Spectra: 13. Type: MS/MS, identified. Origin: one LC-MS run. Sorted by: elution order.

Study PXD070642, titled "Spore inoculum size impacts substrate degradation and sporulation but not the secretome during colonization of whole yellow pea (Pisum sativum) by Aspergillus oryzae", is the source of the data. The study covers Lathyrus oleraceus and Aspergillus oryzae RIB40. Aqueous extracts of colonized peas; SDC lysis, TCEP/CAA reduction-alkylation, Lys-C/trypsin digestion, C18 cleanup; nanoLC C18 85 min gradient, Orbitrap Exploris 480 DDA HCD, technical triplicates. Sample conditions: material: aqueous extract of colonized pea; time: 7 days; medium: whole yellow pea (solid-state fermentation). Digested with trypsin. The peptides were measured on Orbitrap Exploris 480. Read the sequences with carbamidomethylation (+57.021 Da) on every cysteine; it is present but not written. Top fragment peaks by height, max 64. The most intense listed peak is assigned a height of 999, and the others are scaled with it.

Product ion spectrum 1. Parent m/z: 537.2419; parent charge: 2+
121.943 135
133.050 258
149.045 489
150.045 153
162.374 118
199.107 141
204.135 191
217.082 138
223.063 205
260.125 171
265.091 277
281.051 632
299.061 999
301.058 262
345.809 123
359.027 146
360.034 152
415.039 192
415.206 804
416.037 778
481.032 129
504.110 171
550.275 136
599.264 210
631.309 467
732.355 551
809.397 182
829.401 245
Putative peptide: EDPTGSAPDGK (0.90)
Assigned peaks:
| m/z | ion |
|---|---|
| 415.206 | y9++ |
| 732.355 | y8 |
| 631.309 | y7 |
| 829.401 | y9 |
| 204.135 | y2 |
| 217.082 | a2 |

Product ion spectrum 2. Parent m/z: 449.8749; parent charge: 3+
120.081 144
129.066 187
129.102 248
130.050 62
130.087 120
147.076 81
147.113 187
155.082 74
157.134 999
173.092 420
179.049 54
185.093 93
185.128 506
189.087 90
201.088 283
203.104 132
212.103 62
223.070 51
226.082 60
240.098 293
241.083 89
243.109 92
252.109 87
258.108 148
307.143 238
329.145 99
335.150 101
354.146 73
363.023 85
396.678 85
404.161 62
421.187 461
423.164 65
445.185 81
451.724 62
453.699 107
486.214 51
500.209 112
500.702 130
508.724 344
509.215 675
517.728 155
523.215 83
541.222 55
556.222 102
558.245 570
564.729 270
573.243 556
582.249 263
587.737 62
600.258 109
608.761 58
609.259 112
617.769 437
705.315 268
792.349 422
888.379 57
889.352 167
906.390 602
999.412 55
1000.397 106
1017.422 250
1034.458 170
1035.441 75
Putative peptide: LAEQNSFHNCK (0.99)
Assigned peaks:
| m/z | ion |
|---|---|
| 157.134 | a2 |
| 509.215 | y8-NH3++ |
| 906.390 | y7 |
| 558.245 | y4 |
| 573.243 | y9-H2O++ |
| 185.128 | b2 |
| 421.187 | y3 |
| 617.769 | y10++ |
| 792.349 | y6 |
| 173.092 | int. AE-CO |
| 508.724 | y8-H2O++ |
| 240.098 | int. EQ-H2O |
| 201.088 | int. AE |
| 705.315 | y5 |
| 582.249 | y9++ |
| 1017.422 | y8-NH3 |
| 129.102 | y1-H2O |
| 307.143 | y2 |
| 147.113 | y1 |
| 1034.458 | y8 |
| 517.728 | y8++ |
| 258.108 | int. EQ |
| 120.081 | imm F |
| 130.087 | y1-NH3 |
| 609.259 | y10-NH3++ |
| 453.699 | y7++ |
| 329.145 | int. AEQ |
| 243.109 | int. QN |
| 252.109 | int. HN |
| 396.678 | y6++ |
| 445.185 | y7-NH3++ |
| 404.161 | y3-NH3 |
| 608.761 | y10-H2O++ |
| 888.379 | y7-H2O |
| 541.222 | y4-NH3 |
| 486.214 | int. NSFH |

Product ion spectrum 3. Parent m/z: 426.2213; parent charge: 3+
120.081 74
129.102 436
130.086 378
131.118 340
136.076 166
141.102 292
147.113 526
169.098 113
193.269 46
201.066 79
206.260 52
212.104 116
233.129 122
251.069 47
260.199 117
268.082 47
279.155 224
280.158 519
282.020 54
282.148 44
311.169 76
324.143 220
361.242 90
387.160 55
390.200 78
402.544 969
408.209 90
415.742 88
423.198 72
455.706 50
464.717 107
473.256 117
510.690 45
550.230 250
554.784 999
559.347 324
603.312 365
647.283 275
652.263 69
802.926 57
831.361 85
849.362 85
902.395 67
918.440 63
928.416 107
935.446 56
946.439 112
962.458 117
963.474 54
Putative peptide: APYDRDPTTLK (0.99)
Assigned peaks:
| m/z | ion |
|---|---|
| 554.784 | y9++ |
| 402.544 | y10+++ |
| 147.113 | y1 |
| 129.102 | y1-H2O |
| 130.086 | y1-NH3 |
| 603.312 | y10++ |
| 559.347 | y5 |
| 141.102 | a2 |
| 647.283 | int. PYDRD |
| 550.230 | int. YDRD |
| 136.076 | imm Y |
| 473.256 | y8++ |
| 260.199 | y2 |
| 169.098 | b2 |
| 361.242 | y3 |
| 415.742 | y7++ |

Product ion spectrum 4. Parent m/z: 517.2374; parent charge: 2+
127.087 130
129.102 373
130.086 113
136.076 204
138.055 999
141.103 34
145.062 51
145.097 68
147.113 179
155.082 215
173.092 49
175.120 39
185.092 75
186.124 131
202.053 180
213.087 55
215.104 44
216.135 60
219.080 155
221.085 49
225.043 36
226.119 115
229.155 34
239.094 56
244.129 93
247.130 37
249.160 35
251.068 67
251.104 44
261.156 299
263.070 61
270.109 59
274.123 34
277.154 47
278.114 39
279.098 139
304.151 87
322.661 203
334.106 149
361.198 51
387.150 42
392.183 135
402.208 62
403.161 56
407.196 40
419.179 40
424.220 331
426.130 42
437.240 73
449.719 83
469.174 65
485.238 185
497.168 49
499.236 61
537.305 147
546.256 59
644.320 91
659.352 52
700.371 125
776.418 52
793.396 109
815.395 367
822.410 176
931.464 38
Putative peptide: AM[Oxidation]DYIYNK (0.99)
Assigned peaks:
| m/z | ion |
|---|---|
| 129.102 | y1-H2O |
| 815.395 | y6 |
| 424.220 | y3 |
| 261.156 | y2 |
| 155.082 | b2-CH4SO |
| 136.076 | imm Y |
| 485.238 | p-CH4SO++ |
| 147.113 | y1 |
| 219.080 | b2 |
| 334.106 | b3 |
| 537.305 | y4 |
| 392.183 | int. DYI |
| 700.371 | y5 |
| 130.086 | y1-NH3 |
| 244.129 | y2-NH3 |
| 469.174 | a4 |
| 270.109 | b3-CH4SO |
| 546.256 | b5-CH4SO |
| 497.168 | b4 |
| 426.130 | int. M[Oxidation]DY |
| 407.196 | y3-NH3 |

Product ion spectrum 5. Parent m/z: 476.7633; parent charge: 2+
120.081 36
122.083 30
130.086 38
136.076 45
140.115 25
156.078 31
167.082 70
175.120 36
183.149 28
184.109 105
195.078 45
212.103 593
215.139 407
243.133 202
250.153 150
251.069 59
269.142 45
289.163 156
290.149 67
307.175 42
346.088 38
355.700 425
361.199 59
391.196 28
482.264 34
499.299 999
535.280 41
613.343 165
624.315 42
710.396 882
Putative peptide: IEPNPIGGR (0.99)
Assigned peaks:
| m/z | ion |
|---|---|
| 499.299 | y5 |
| 710.396 | y7 |
| 212.103 | int. PN |
| 355.700 | y7++ |
| 215.139 | a2 |
| 243.133 | b2 |
| 613.343 | y6 |
| 289.163 | y3 |
| 250.153 | y5++ |
| 184.109 | int. PN-CO |
| 307.175 | y6++ |
| 175.120 | y1 |
| 482.264 | y5-NH3 |

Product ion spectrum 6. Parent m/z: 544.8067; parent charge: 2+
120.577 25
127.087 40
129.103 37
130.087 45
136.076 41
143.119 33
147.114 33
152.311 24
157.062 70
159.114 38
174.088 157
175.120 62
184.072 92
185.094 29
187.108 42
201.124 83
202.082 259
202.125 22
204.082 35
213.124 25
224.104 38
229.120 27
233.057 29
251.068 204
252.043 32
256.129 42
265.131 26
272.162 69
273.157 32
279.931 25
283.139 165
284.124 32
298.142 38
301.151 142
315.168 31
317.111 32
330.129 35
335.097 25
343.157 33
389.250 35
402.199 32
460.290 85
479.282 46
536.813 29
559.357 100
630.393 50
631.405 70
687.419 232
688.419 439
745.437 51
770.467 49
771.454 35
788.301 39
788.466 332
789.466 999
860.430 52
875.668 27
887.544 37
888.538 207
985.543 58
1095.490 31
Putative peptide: NSVTGAVATIR (0.99)
Assigned peaks:
| m/z | ion |
|---|---|
| 788.466 | y8 |
| 202.082 | b2 |
| 687.419 | y7 |
| 283.139 | b3-H2O |
| 174.088 | a2 |
| 301.151 | b3 |
| 559.357 | y5 |
| 184.072 | b2-H2O |
| 460.290 | y4 |
| 272.162 | int. VAT |
| 175.120 | y1 |
| 630.393 | y6 |
| 389.250 | y3 |
| 284.124 | b3-NH3 |
| 273.157 | a3 |
| 402.199 | b4 |

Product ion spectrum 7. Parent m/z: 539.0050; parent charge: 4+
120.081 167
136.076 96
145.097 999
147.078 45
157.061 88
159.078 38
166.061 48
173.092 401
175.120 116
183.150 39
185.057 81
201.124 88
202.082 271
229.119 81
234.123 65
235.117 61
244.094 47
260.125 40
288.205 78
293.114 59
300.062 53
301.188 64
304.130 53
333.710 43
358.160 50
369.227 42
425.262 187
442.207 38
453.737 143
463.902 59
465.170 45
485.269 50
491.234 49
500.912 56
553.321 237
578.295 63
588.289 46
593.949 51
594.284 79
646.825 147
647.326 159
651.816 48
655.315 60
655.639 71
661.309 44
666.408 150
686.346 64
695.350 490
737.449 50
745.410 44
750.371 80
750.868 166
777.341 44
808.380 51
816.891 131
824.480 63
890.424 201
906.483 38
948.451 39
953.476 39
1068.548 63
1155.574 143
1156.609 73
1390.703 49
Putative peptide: TASNFDQPHSDESALQHLR (0.99)
Assigned peaks:
| m/z | ion |
|---|---|
| 145.097 | a2 |
| 695.350 | y12++ |
| 173.092 | b2 |
| 202.082 | int. SN |
| 553.321 | y4 |
| 890.424 | y15++ |
| 425.262 | y3 |
| 120.081 | imm F |
| 750.868 | y13-NH3++ |
| 647.326 | y11++ 13C |
| 666.408 | y5 |
| 646.825 | y11++ |
| 1155.574 | y10 |
| 816.891 | y14++ |
| 175.120 | y1 |
| 750.371 | y13-H2O++ |
| 594.284 | y15+++ 13C |
| 288.205 | y2 |
| 686.346 | y12-H2O++ |
| 1068.548 | y9 |
| 578.295 | y10++ |
| 824.480 | y7 |
| 463.902 | y12+++ |
| 593.949 | y15+++ |
| 808.380 | y14-NH3++ |
| 737.449 | y6 |
| 244.094 | int. DQ |
| 333.710 | y5++ |
| 369.227 | y6++ |
| 260.125 | b3 |
| 159.078 | int. AS |

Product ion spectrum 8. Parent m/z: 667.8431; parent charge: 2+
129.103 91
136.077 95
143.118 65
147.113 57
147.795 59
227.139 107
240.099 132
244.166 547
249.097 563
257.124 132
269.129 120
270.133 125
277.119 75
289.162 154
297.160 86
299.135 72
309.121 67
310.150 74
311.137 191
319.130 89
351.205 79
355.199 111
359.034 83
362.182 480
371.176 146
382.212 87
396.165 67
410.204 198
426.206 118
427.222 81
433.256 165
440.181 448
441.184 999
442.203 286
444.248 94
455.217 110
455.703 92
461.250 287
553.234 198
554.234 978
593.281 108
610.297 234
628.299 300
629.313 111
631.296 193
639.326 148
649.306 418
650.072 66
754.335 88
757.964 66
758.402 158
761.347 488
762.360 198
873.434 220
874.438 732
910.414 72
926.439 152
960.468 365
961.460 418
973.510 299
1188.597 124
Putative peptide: [Gln->pyro-Glu]-QHIVLGTQADNR (0.90)
Assigned peaks:
| m/z | ion |
|---|---|
| 874.438 | y8 |
| 249.097 | b2 |
| 761.347 | y7 |
| 362.182 | b3 |
| 973.510 | y9 |
| 461.250 | b4 |
| 433.256 | a4 |
| 289.162 | y2 |
Looks chimeric with: QQAVSNPSGGLSDGSGLAEPK (3+), giving y1 147.113, y2 244.166, b2 257.124, y4 444.248, y8 758.402, y9 873.434, y10 960.468

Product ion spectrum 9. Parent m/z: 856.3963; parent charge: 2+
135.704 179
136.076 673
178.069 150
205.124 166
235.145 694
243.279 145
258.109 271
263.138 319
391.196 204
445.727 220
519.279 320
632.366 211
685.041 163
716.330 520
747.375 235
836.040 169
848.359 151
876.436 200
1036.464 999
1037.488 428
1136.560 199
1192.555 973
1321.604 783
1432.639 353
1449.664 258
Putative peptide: VYQEGVCEDISDGLK (0.99)
Assigned peaks:
| m/z | ion |
|---|---|
| 1036.464 | y9 |
| 1192.555 | y11 |
| 1321.604 | y12 |
| 235.145 | a2 |
| 136.076 | imm Y |
| 716.330 | y13-H2O++ |
| 1432.639 | y13-NH3 |
| 519.279 | y5 |
| 263.138 | b2 |
| 258.109 | int. QE |
| 1449.664 | y13 |
| 747.375 | y7 |
| 632.366 | y6 |
| 391.196 | b3 |
| 876.436 | y8 |

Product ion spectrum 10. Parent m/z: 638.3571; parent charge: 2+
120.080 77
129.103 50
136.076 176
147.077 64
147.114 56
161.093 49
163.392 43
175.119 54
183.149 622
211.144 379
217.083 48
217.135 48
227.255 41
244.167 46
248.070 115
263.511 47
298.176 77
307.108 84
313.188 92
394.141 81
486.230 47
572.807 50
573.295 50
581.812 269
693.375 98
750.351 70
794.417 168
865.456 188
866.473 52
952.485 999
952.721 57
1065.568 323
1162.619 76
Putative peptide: LPISATYNQLR (0.99)
Assigned peaks:
| m/z | ion |
|---|---|
| 952.485 | y8 |
| 183.149 | a2 |
| 211.144 | b2 |
| 1065.568 | y9 |
| 581.812 | y10++ |
| 865.456 | y7 |
| 136.076 | imm Y |
| 794.417 | y6 |
| 693.375 | y5 |
| 298.176 | int. PIS |
| 1162.619 | y10 |
| 175.119 | y1 |
| 573.295 | y10-NH3++ |
| 572.807 | y10-H2O++ |

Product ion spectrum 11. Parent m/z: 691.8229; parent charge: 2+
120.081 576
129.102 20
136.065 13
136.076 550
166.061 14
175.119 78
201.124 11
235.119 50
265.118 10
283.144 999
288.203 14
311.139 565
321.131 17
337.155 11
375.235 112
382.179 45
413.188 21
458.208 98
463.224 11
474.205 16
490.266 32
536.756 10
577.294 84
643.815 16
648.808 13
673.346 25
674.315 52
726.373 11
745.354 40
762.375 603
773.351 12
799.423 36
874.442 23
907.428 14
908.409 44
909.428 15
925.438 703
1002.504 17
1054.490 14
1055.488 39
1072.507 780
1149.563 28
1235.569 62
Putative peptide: FYFYANSDSIR (0.99)
Assigned peaks:
| m/z | ion |
|---|---|
| 283.144 | a2 |
| 1072.507 | y9 |
| 925.438 | y8 |
| 762.375 | y7 |
| 120.081 | imm F |
| 311.139 | b2 |
| 136.076 | imm Y |
| 375.235 | y3 |
| 458.208 | b3 |
| 577.294 | y5 |
| 175.119 | y1 |
| 1235.569 | y10 |
| 674.315 | y6-NH3 |
| 382.179 | int. FYA |
| 908.409 | y8-NH3 |
| 745.354 | y7-NH3 |
| 1055.488 | y9-NH3 |
| 490.266 | y4 |
| 474.205 | int. YFY |
| 1054.490 | y9-H2O |
| 288.203 | y2 |
| 907.428 | y8-H2O |
| 201.124 | int. SI |
| 463.224 | y8++ |
| 536.756 | y9++ |

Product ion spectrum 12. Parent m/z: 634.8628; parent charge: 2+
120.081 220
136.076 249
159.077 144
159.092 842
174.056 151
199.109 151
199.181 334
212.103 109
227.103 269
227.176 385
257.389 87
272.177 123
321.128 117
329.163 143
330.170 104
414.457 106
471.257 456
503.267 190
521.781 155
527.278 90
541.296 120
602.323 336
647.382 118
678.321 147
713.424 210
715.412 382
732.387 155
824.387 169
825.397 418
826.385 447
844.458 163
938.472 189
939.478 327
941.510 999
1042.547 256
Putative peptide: ILTPEIVADAAR (0.90)
Assigned peaks:
| m/z | ion |
|---|---|
| 941.510 | y9 |
| 471.257 | y9++ |
| 227.176 | b2 |
| 715.412 | y7 |
| 602.323 | y6 |
| 199.181 | a2 |
| 1042.547 | y10 |
| 844.458 | y8 |
| 521.781 | y10++ |

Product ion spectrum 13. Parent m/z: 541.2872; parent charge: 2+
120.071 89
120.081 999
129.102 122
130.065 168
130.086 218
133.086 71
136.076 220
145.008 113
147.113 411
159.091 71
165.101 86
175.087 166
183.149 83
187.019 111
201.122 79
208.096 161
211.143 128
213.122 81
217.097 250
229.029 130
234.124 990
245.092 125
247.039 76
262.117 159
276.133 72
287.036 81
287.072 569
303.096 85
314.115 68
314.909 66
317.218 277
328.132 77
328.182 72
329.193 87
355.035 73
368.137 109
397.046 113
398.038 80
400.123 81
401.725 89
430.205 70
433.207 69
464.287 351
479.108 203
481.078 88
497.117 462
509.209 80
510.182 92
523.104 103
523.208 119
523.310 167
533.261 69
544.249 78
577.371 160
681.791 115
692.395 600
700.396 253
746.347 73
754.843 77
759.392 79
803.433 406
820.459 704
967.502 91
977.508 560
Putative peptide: NFQDIFGIK (0.99)
Assigned peaks:
| m/z | ion |
|---|---|
| 120.081 | imm F |
| 234.124 | a2 |
| 820.459 | y7 |
| 692.395 | y6 |
| 147.113 | y1 |
| 803.433 | y7-NH3 |
| 464.287 | y4 |
| 317.218 | y3 |
| 130.086 | y1-NH3 |
| 577.371 | y5 |
| 262.117 | b2 |
| 245.092 | b2-NH3 |
| 129.102 | y1-H2O |
| 401.725 | y7-H2O++ |
| 276.133 | int. FQ |
| 433.207 | int. DIFG |